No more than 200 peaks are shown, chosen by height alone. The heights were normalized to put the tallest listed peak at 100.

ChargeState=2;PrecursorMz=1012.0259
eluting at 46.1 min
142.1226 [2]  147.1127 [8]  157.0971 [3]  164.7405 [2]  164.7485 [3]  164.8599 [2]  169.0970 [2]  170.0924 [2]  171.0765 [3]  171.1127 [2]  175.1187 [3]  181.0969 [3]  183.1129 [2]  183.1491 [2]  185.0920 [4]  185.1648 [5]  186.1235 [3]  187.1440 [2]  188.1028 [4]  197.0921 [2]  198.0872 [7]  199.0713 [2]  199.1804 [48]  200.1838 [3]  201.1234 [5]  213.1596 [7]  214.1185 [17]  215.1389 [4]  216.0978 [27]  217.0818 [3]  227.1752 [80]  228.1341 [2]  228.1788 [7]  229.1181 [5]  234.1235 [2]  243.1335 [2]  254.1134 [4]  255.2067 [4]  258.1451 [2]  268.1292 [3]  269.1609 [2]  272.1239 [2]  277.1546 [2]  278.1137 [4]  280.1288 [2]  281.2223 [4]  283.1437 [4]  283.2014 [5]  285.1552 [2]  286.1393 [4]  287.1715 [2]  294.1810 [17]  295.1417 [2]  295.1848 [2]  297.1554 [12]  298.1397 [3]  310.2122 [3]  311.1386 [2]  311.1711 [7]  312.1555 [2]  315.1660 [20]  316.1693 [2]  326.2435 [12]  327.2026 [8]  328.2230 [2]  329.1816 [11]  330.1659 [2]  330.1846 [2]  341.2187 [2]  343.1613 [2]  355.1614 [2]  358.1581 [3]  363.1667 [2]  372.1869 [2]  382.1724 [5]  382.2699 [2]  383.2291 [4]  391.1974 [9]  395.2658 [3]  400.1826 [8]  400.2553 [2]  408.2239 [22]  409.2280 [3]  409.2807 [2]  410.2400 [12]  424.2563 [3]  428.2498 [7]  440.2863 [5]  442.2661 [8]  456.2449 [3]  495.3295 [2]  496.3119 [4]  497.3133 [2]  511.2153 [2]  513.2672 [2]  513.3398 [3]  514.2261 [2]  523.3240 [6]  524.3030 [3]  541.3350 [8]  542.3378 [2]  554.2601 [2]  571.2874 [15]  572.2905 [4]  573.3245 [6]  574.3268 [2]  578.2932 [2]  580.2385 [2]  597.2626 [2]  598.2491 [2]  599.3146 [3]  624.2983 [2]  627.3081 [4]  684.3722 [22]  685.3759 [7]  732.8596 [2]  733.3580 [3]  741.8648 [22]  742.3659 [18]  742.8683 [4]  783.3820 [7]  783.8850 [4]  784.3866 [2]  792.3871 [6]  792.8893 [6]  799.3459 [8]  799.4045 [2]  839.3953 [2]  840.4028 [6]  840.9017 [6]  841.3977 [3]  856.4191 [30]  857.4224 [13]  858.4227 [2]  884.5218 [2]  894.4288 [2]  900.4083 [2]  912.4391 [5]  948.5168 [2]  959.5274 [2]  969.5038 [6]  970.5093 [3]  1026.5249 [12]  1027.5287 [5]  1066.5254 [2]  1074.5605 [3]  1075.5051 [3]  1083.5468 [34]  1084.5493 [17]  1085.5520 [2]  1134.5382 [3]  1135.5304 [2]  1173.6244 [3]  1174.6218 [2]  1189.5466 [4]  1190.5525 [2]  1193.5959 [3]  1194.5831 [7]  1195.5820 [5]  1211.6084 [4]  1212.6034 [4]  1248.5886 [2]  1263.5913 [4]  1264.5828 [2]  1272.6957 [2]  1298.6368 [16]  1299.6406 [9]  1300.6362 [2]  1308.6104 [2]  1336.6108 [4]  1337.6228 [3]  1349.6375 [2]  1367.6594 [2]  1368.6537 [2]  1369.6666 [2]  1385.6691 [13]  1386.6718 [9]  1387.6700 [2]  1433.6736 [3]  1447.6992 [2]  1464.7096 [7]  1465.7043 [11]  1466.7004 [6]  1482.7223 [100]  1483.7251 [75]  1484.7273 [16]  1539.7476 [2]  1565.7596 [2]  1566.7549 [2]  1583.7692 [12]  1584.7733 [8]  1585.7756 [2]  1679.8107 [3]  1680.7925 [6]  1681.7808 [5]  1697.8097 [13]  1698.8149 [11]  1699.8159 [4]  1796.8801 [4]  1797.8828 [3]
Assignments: 147.1127 (y1) | 294.1810 (y2) | 408.2239 (y3) | 571.2874 (y4) | 684.3722 (y5) | 799.4045 (y6) | 856.4191 (y7) | 969.5038 (y8) | 1026.5249 (y9) | 1083.5468 (y10) | 1211.6084 (y11) | 1298.6368 (y12) | 1385.6691 (y13) | 1482.7223 (y14) | 741.8648 (y14^2) | 1583.7692 (y15) | 792.3871 (y15^2) | 1697.8097 (y16) | 1796.8801 (y17) | 227.1752 (b2) | 326.2435 (b3) | 440.2863 (b4) | 541.3350 (b5) | 277.1546 (y2-17) | 391.1974 (y3-17) | 554.2601 (y4-17) | 839.3953 (y7-17) | 1066.5254 (y10-17) | 1193.5959 (y11-18) | 1194.5831 (y11-17) | 1367.6594 (y13-18) | 1464.7096 (y14-18) | 1465.7043 (y14-17) | 732.8596 (y14-18^2) | 733.3580 (y14-17^2) | 1565.7596 (y15-18) | 783.3820 (y15-18^2) | 1679.8107 (y16-18) | 1680.7925 (y16-17) | 840.4028 (y16-18^2) | 840.9017 (y16-17^2) | 523.3240 (b5-18) | 524.3030 (b5-17) | 199.1804 (a2) | 513.3398 (a5) | 157.0971 (internal PS-28) | 171.1127 (internal GI) | 185.0920 (internal PS) | 185.1648 (internal LV-28) | 186.1235 (internal VN-28) | 188.1028 (internal NT-28) | 198.0872 (internal NT-18) | 201.1234 (internal DL-28) | 213.1596 (internal LV) | 214.1185 (internal VN) | 216.0978 (internal NT) | 228.1341 (internal GGI) | 229.1181 (internal DL) | 254.1134 (internal PSS-18) | 268.1292 (internal TPS-18) | 272.1239 (internal PSS) | 278.1137 (internal YN) | 285.1552 (internal GGIG) | 286.1393 (internal TPS) | 297.1554 (internal VNT-18) | 315.1660 (internal VNT) | 327.2026 (internal LVN) | 343.1613 (internal GIGD) | 400.1826 (internal NTPS) | 428.2498 (internal LVNT) | 514.2261 (internal PSSQGG) | 200.1838 (a2+i) | 228.1788 (b2+i) | 295.1848 (y2+i) | 316.1693 (internal VNT+i) | 409.2280 (y3+i) | 542.3378 (b5+i) | 572.2905 (y4+i) | 685.3759 (y5+i) | 742.3659 (y14^2+i) | 742.8683 (y14^2+2i) | 783.8850 (y15-18^2+i) | 784.3866 (y15-18^2+2i) | 792.8893 (y15^2+i) | 841.3977 (y16-17^2+i) | 857.4224 (y7+i) | 858.4227 (y7+2i) | 970.5093 (y8+i) | 1027.5287 (y9+i) | 1084.5493 (y10+i) | 1085.5520 (y10+2i) | 1195.5820 (y11-17+i) | 1212.6034 (y11+i) | 1299.6406 (y12+i) | 1300.6362 (y12+2i) | 1368.6537 (y13-18+i) | 1369.6666 (y13-18+2i) | 1386.6718 (y13+i) | 1387.6700 (y13+2i) | 1466.7004 (y14-17+i) | 1483.7251 (y14+i) | 1484.7273 (y14+2i) | 1566.7549 (y15-18+i) | 1584.7733 (y15+i) | 1585.7756 (y15+2i) | 1698.8149 (y16+i) | 1699.8159 (y16+2i) | 1797.8828 (y17+i)
Peptide: ILVNTPSSQGGIGDLYNFK
Confidence: very likely, 90%
Other candidates: nothing close
Theoretical neutral mass: 2022.0422 Da | Mass error: -2.4 ppm | Matched intensity: 79% | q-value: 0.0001 | Taxon: Acetivibrio thermocellus | Neutral mass: 2022.037 Da | Stretches of unproven order: none

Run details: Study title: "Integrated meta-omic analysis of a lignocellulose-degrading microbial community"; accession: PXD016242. Sample conditions: organism: SEM1b microbial consortium (Ruminiclostridium thermocellum, Coprothermobacter proteolyticus, Methanothermobacter thermautotrophicus and others); material: cells from culture; medium: spruce cellulose medium; time: 23 h. The peptides result from digestion with trypsin. Instrument: Q Exactive; fragmentation: HCD.